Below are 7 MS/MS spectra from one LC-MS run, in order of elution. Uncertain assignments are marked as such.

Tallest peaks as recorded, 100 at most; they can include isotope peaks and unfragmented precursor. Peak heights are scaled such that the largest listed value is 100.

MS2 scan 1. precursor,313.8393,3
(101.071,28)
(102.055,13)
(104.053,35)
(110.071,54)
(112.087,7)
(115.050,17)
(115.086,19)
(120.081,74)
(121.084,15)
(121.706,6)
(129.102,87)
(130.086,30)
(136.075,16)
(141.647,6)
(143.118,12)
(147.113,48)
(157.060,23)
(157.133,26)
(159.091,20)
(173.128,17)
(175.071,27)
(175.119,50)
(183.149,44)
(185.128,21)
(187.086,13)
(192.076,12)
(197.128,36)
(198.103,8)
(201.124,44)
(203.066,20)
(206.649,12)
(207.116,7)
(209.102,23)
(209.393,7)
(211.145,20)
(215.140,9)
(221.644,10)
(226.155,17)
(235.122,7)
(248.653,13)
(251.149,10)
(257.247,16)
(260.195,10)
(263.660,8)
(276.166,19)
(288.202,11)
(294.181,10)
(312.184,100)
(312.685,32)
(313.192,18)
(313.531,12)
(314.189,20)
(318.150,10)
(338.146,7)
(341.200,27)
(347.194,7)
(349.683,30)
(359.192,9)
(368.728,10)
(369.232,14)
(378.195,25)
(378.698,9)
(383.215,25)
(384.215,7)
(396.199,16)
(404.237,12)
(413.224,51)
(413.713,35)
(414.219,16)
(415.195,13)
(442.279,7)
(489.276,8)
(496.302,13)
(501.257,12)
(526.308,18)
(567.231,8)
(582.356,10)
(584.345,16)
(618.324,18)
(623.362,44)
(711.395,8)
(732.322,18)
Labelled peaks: 175.119 y1+ +R, 276.166 y2+ +T, 413.224 y3+ +H, 207.116 y3++, 526.308 y4+ +I, 263.660 y4++, 623.362 y5+ +P, 312.184 y5++, 368.728 y6++ +L, 203.066 b2+ +SD, 396.199 y3-NH3+, 175.071 a2+, 110.071 immonium H, 112.087 immonium R-NH3, 312.685 y5++ M+1, 369.232 y6++ M+1
Possible identities:
* SDLPIHTR picked at isotope +1 (0.99)
Share of listed intensity explained: 28%
Observed mass: 938.496 Da (M+1 peak)

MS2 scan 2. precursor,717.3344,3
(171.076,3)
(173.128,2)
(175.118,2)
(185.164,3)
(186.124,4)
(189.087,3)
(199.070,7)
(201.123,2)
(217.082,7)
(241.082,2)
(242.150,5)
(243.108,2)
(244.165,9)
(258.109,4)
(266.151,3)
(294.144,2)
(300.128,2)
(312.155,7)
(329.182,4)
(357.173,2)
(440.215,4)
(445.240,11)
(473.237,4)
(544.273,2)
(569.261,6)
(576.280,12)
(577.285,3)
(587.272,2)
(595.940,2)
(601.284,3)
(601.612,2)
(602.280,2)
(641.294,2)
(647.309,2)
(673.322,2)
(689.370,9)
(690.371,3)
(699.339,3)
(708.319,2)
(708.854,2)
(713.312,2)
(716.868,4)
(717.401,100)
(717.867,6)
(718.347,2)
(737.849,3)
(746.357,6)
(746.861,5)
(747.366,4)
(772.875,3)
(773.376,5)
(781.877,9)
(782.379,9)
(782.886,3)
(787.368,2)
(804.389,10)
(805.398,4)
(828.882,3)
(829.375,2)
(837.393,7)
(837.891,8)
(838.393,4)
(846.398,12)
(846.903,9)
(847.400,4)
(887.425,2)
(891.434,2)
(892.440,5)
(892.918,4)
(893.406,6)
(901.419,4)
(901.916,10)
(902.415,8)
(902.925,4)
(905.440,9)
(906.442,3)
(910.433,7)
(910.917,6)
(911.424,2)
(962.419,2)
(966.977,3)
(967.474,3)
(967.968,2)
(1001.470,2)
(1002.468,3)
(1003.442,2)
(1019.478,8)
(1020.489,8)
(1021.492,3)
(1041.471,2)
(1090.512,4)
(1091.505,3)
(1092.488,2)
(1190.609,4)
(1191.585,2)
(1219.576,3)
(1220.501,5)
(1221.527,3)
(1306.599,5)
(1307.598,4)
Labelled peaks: 244.165 y2+ +PK, 445.240 y5+ +GGS, 576.280 y6+ +M, 689.370 y7+ +L, 804.389 y8+ +D, 905.440 y9+ +T, 1019.478 y10+ +N, 1090.512 y11+ +A, 1219.576 y12+ +E, 1306.599 y13+ +S, 746.357 y15++ +GK, 781.877 y16++ +A, 846.398 y17++ +E, 910.433 y18++ +Q, 966.977 y19++ +L, 217.082 b2+ +ES, 587.272 b5+ +LQE, 673.322 b13++, 787.368 b15++ +DL, 887.425 y9-H2O+, 1001.470 y10-H2O+, 1002.468 y10-NH3+, 601.284 y12-H2O++, 708.854 y14-H2O++, 737.849 y15-NH3++, 772.875 y16-H2O++, 773.376 y16-NH3++, 837.393 y17-H2O++, 837.891 y17-NH3++, 901.419 y18-H2O++, 901.916 y18-NH3++, 199.070 b2-H2O+, 312.155 b3-H2O+, 440.215 b4-H2O+, 569.261 b5-H2O+, 1041.471 b10-H2O+, 189.087 a2+, 173.128 internal SL-CO, 186.124 internal GK, 201.123 internal SL, 242.150 internal LQ, 258.109 internal QE, 329.182 internal SLQ, 577.285 y6+ M+1, 690.371 y7+ M+1, 746.861 y15++ M+1, 747.366 y15++ M+2, 782.379 y16++ M+1, 782.886 y16++ M+2, 805.398 y8+ M+1, 838.393 y17-NH3++ M+1, 846.903 y17++ M+1, 847.400 y17++ M+2, 902.415 y18-NH3++ M+1, 906.442 y9+ M+1, 967.474 y19++ M+1, 967.968 y19++ M+2, 1020.489 y10+ M+1, 1021.492 y10+ M+2, 1307.598 y13+ M+1
Possible identities:
* ESLQEAGKSEANTDLMGGSPK picked at isotope +1 (0.99)
Share of listed intensity explained: 60%
Observed mass: 2148.981 Da (M+1 peak)

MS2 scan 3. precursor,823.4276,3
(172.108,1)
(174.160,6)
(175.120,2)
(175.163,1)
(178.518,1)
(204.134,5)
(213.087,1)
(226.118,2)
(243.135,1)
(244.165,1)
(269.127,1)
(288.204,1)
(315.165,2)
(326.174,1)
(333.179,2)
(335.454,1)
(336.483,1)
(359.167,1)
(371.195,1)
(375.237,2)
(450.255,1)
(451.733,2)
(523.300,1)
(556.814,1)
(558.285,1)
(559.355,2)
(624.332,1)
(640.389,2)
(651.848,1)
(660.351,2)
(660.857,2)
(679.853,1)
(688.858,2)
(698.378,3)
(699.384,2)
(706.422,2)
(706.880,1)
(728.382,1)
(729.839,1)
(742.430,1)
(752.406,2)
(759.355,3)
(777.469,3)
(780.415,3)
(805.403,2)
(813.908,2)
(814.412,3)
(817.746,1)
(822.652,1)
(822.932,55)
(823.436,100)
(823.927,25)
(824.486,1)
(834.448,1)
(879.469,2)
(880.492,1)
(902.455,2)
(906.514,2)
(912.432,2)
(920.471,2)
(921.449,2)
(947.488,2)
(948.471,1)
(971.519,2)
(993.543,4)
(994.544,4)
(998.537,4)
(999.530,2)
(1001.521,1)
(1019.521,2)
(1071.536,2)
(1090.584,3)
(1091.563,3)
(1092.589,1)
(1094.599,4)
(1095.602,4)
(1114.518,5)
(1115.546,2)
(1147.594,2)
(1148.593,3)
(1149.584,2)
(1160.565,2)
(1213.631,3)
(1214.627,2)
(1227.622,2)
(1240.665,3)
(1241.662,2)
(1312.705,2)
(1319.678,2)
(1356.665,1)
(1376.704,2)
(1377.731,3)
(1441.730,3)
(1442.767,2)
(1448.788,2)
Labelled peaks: 175.120 y1+ +R, 375.237 y3+ +TV, 559.355 y5+ +AI, 706.422 y6+ +F, 777.469 y7+ +A, 906.514 y8+ +E, 993.543 y9+ +S, 1094.599 y10+ +T, 1319.678 y12+ +PQ, 660.351 y12++, 1376.704 y13+ +G, 688.858 y13++, 450.255 b4+, 920.471 b10+, 1019.521 b11+ +V, 1090.584 b12+ +A, 1147.594 b13+ +G, 651.848 y12-NH3++, 679.853 y13-H2O++, 971.519 y20-H2O++, 902.455 b10-H2O+, 451.733 b10-H2O++, 1001.521 b11-H2O+, 1227.622 b14-NH3+, 728.382 b16-H2O++, 226.118 internal AGP, 315.165 internal GASV, 660.857 y12++ M+1, 994.544 y9+ M+1, 1095.602 y10+ M+1, 1148.593 b13+ M+1
Possible identities:
* AHLQGPTGASVAGPQTSEAFAITVR picked at isotope +2 (0.99)
Share of listed intensity explained: 18%
Observed mass: 2467.261 Da (M+2 peak)

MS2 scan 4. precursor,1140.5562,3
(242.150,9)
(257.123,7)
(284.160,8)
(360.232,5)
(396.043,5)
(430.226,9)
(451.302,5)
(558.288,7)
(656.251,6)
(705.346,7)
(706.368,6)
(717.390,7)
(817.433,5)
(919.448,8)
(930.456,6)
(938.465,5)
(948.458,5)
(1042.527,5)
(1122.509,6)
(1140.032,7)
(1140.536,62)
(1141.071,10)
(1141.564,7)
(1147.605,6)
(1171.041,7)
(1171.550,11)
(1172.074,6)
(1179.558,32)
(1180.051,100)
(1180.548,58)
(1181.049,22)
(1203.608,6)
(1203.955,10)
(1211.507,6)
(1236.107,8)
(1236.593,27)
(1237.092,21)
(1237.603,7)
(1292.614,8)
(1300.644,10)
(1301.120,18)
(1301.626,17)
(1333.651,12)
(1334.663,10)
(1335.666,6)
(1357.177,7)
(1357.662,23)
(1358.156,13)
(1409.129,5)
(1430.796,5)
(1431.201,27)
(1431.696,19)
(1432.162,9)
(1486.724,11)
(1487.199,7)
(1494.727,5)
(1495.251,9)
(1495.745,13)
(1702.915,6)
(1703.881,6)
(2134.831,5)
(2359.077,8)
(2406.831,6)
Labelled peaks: 360.232 y3+ +KGR, 717.390 y6+ +EEV, 1147.605 y10+, 1333.651 y12+ +AD, 938.465 y17++, 2359.077 y21+, 1180.051 y21++, 1236.593 y22++ +L, 1301.120 y23++ +E, 1357.662 y24++ +L, 1431.201 y25++ +F, 430.226 b4+, 558.288 b5+ +Q, 705.346 b6+ +F, 1122.509 y20-H2O++, 1171.041 y21-H2O++, 1292.614 y23-NH3++, 1486.724 y26-NH3++, 284.160 b3-H2O+, 930.456 b8-NH3+, 242.150 internal LQ, 257.123 internal QQ, 656.251 internal PQEEGD, 1171.550 y21-H2O++ M+1, 1180.548 y21++ M+1, 1181.049 y21++ M+2, 1237.092 y22++ M+1, 1237.603 y22++ M+2, 1301.626 y23++ M+1, 1334.663 y12+ M+1, 1335.666 y12+ M+2, 1358.156 y24++ M+1, 1431.696 y25++ M+1
Possible identities:
* STLQQFLELPQEEGDQ[Deamidated]QIADTETVEEVKGR picked at isotope +1 (0.40)
* STLQQFLELPQEEGDQQ[Deamidated]IADTETVEEVKGR picked at isotope +1 (0.35)
* STLQQFLELPQ[Deamidated]EEGDQQIADTETVEEVKGR picked at isotope +1 (0.10)
Observed mass: 3418.647 Da (M+1 peak)

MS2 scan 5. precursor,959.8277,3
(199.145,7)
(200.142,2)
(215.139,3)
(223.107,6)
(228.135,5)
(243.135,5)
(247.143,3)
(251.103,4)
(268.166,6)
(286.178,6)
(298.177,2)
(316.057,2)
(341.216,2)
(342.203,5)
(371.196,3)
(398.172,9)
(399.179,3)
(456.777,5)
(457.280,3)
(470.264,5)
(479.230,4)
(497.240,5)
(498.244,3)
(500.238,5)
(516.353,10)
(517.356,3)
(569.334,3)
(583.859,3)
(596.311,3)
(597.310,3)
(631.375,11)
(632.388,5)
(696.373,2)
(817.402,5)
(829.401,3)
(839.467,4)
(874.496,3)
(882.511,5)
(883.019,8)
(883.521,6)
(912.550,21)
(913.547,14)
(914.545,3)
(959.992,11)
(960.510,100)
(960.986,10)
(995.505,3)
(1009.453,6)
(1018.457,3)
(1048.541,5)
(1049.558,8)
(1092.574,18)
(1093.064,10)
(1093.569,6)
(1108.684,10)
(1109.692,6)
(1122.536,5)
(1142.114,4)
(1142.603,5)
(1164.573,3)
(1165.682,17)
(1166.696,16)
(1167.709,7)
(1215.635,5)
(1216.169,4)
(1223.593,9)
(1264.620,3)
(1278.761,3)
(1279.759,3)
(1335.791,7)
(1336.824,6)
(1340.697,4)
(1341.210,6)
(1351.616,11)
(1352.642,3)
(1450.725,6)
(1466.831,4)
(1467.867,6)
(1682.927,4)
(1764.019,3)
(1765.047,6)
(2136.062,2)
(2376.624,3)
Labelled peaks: 516.353 y5+, 631.375 y6+ +N[Deamidated], 912.550 y9+ +PAI, 456.777 y9++, 1108.684 y11+ +PV, 1165.682 y12+ +G, 1278.761 y13+ +I, 1335.791 y14+ +G, 1466.831 y15+ +M, 1764.019 y18+ +PSI, 882.511 y18++, 1048.541 y21++ +GC[Carbamidomethyl]D, 199.145 b2+ +VV, 286.178 b3+ +S, 596.311 b5+ +YF, 268.166 b3-H2O+, 228.135 internal GIG, 298.177 internal PSI, 398.172 internal SYF, 497.240 internal VSYF, 399.179 internal SYF M+1, 457.280 y9++ M+1, 498.244 internal VSYF M+1, 517.356 y5+ M+1, 883.019 y18++ M+1, 883.521 y18++ M+2, 913.547 y9+ M+1, 914.545 y9+ M+2, 1109.692 y11+ M+1, 1166.696 y12+ M+1, 1167.709 y12+ M+2, 1279.759 y13+ M+1
Possible identities:
* VVSYFVSGC[Carbamidomethyl]DPSIMGIGPVPAIN[Deamidated]GALKK (0.90)
Error: -7.1 ppm
Share of listed intensity explained: 39%
Observed mass: 2876.461 Da

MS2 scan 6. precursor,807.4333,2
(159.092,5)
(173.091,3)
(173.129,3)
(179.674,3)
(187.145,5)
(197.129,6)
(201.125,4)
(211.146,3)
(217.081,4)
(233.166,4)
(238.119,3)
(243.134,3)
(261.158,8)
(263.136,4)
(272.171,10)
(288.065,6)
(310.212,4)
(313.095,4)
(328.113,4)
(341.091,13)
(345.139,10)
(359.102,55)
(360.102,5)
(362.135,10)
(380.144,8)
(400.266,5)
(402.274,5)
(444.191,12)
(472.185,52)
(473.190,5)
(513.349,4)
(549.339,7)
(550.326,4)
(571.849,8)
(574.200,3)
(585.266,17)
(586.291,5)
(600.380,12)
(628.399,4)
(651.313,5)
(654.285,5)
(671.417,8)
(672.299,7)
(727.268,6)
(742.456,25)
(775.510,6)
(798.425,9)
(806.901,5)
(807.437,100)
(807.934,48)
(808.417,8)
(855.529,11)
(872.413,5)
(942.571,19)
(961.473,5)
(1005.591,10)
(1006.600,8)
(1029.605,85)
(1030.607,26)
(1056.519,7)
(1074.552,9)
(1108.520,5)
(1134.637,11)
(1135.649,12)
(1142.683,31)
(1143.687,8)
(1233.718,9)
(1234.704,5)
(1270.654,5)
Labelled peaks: 272.171 y2+ +PR, 400.266 y3+ +K, 513.349 y4+ +L, 600.380 y5+ +S, 671.417 y6+ +A, 742.456 y7+ +A, 855.529 y8+ +L, 942.571 y9+ +S, 1029.605 y10+ +S, 1142.683 y11+ +I, 571.849 y11++, 288.065 b3+ +C[Pyro-carbamidomethyl]GS, 359.102 b4+ +A, 472.185 b5+ +L, 585.266 b6+ +I, 672.299 b7+ +S, 872.413 b9+ +SL, 341.091 b4-H2O+, 654.285 b7-H2O+, 444.191 a5+, 798.425 p-H2O++, 807.437 p++, 173.129 internal IS-CO, 201.125 internal IS, 360.102 b4+ M+1, 473.190 b5+ M+1, 807.934 p++ M+1, 1030.607 y10+ M+1, 1143.687 y11+ M+1
Possible identities:
* C[Pyro-carbamidomethyl]GSALISSLAASLKPR (0.70)
Observed mass: 1612.852 Da

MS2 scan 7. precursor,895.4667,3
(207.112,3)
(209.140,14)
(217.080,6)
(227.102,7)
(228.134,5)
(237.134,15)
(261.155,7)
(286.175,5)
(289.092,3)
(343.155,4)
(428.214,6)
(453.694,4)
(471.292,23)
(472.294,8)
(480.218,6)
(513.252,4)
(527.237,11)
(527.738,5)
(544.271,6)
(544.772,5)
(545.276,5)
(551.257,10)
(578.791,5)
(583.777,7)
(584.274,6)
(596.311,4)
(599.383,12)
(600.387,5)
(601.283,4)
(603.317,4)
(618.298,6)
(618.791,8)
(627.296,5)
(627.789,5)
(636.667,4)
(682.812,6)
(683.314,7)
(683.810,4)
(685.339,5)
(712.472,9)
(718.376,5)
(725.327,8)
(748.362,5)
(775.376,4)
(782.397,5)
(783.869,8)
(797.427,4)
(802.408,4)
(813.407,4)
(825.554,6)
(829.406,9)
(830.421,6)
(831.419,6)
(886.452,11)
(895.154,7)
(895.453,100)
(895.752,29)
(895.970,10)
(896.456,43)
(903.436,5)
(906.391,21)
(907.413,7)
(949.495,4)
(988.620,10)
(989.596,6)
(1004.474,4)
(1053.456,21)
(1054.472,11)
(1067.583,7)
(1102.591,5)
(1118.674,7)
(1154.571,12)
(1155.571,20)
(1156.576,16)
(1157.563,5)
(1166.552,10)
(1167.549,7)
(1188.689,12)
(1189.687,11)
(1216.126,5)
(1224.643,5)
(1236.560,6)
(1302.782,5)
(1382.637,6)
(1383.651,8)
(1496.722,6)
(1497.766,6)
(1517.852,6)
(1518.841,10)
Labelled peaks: 261.155 y2+ +NK, 471.292 y4+ +PL, 599.383 y5+ +K, 712.472 y6+ +I, 825.554 y7+ +L, 988.620 y8+ +Y, 1188.689 y10+ +AE, 1517.852 y13+ +SEL, 1102.591 y19++, 237.134 b2+ +HV, 480.218 b4+ +QD, 551.257 b5+ +A, 906.391 b8+ +PEE, 453.694 b8++, 1053.456 b9+ +F, 527.237 b9++, 1166.552 b10+ +I, 583.777 b10++, 627.296 b11++ +S, 1382.637 b12+ +E, 748.362 b13++ +L, 783.869 b14++ +A, 1155.571 b20++, 1236.560 b11-NH3+, 618.298 b11-H2O++, 682.812 b12-H2O++, 209.140 a2+, 217.080 internal SE, 227.102 internal PE, 228.134 internal VQ, 472.294 y4+ M+1, 527.738 b9++ M+1, 584.274 b10++ M+1, 600.387 y5+ M+1, 683.314 b12-H2O++ M+1, 683.810 b12-H2O++ M+2, 1167.549 b10+ M+1, 1189.687 y10+ M+1, 1383.651 b12+ M+1
Possible identities:
* HVQDAPEEFISELAEYLIKPLNK picked at isotope +1 (0.99)
Share of listed intensity explained: 43%
Observed mass: 2683.378 Da (M+1 peak)

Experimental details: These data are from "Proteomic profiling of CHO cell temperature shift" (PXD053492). The sample was prepared from Cricetulus griseus. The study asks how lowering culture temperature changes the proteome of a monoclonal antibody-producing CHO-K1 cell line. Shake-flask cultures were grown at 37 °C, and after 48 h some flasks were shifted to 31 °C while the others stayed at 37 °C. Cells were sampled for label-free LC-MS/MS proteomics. Protease for the digest: trypsin. Measured on Orbitrap Eclipse (HCD).